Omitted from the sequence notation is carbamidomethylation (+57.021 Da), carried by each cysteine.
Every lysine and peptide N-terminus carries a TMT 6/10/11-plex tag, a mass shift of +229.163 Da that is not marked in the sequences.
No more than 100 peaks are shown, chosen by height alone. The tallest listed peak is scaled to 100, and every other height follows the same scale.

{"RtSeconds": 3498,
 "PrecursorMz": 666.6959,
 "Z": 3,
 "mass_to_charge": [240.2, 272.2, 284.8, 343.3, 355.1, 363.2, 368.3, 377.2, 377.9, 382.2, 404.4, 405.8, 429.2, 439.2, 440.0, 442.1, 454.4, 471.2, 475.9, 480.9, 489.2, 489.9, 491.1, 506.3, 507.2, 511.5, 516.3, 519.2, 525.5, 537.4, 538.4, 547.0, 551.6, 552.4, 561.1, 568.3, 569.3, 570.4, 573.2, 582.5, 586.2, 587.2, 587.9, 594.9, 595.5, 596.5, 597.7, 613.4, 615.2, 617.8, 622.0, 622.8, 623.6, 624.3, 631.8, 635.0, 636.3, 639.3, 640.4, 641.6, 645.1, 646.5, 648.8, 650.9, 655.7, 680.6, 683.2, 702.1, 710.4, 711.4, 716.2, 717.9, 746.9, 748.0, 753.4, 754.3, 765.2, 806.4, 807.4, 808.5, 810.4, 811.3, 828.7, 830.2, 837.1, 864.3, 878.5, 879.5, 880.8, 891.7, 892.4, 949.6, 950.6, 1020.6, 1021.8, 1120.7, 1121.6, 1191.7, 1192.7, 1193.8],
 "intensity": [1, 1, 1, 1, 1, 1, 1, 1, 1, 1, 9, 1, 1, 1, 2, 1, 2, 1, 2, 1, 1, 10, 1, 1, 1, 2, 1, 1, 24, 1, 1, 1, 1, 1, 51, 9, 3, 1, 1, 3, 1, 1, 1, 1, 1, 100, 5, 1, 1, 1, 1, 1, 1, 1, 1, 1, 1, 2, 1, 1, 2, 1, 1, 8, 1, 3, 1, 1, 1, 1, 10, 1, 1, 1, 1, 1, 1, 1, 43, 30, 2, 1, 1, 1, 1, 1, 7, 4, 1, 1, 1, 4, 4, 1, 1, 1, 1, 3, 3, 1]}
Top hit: GLHSEGPAAAAPAAPGAAPR (confident)
Modified residues: only the fixed ones
Chemical formula: C84[13C]4H141N26[15N]O26
Theoretical neutral mass: 1997.0646 Da
Error: +0.7 ppm
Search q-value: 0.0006
From protein: Uncharacterized protein (PAPYR_4138, A0ABQ8UKK4)
Species: Paratrimastix pyriformis
Order taken from the database: G1-A8, P12-A13, P15-R20
Fragment assignments: {"596.5": "b11²⁺", "561.1": "b10²⁺", "807.4": "y9", "525.5": "b9²⁺", "716.2": "b14²⁺", "489.9": "b8²⁺", "568.3": "y6", "404.4": "y9²⁺", "878.5": "y10", "949.6": "y11", "1191.7": "b11", "680.6": "b13²⁺", "569.3": "y6 isotope", "639.3": "y7", "640.4": "y7 isotope"}

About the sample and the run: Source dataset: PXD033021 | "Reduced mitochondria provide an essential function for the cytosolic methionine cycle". The sample was sourced from Paratrimastix pyriformis. Sample conditions: material: cells; tmt channels: differential centrifugation subcellular fractions (LOPIT). Proteolysis: trypsin. Instrument and fragmentation method: Orbitrap Fusion, CID. Fragments were measured at unit resolution, so match them within 0.5 m/z.